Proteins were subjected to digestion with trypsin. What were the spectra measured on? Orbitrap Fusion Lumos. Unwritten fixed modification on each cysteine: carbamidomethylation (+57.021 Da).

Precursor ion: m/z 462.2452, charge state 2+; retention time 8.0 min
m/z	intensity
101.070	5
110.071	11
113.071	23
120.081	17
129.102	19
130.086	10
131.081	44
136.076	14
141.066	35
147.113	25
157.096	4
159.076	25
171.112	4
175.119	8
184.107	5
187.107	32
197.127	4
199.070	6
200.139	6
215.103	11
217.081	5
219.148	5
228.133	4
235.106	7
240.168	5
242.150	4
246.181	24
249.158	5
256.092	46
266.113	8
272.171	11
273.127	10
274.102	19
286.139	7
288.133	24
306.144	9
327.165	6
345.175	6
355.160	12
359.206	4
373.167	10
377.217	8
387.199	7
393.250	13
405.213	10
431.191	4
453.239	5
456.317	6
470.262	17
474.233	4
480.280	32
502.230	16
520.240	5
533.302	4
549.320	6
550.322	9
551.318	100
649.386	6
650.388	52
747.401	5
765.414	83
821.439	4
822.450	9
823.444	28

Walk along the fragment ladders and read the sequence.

The uncharged mass of the precursor at m/z 462.2452 (2+) is 922.476 Da.

We read the y series from the C-terminus, starting from water plus a proton (19.018):
y1 147.113: +128.095 = K
y2 246.181: +99.068 = V
y3 393.250: +147.069 = F
y4 480.280: +87.030 = S
y5 551.318: +71.038 = A
y6 650.388: +99.070 = V
y7 765.414: +115.026 = D
Remaining mass between the last y ion and MH+: 158.07 = a gap (could be A + S, or G + T, in either order)

The b-ion series, read from the N-terminus, with a start of 1.007 (one proton):
b2 159.076: +158.069 = a gap (could be A + S, or G + T, in either order)
b3 274.102: +115.026 = D
b4 373.167: +99.065 = V

Reading, N- to C-terminus: <158.069>DVASFVK (unresolved stretches are given as masses).

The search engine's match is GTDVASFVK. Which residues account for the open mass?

- GT: calculated 158.069, observed 158.069
Whole peptide: calculated 922.476 Da, measured 922.476.

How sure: secure
Peak labels: 147.113 -> y1 | 246.181 -> y2 | 393.250 -> y3 | 480.280 -> y4 | 551.318 -> y5 | 650.388 -> y6 | 765.414 -> y7 | 159.076 -> b2 | 274.102 -> b3 | 373.167 -> b4 | 129.102 -> y1-18 | 130.086 -> y1-17 | 533.302 -> y5-18 | 747.401 -> y7-18 | 141.066 -> b2-18 | 256.092 -> b3-18 | 355.160 -> b4-18 | 131.081 -> a2 | 345.175 -> a4 | 453.239 -> precursor-18^2 | 171.112 -> internal VA | 187.107 -> internal DV-28 | 199.070 -> internal TD-18 | 215.103 -> internal DV | 217.081 -> internal TD | 235.106 -> internal SF | 286.139 -> internal DVA | 288.133 -> internal ASF-18 | 306.144 -> internal ASF | 405.213 -> internal VASF | 120.081 -> immonium F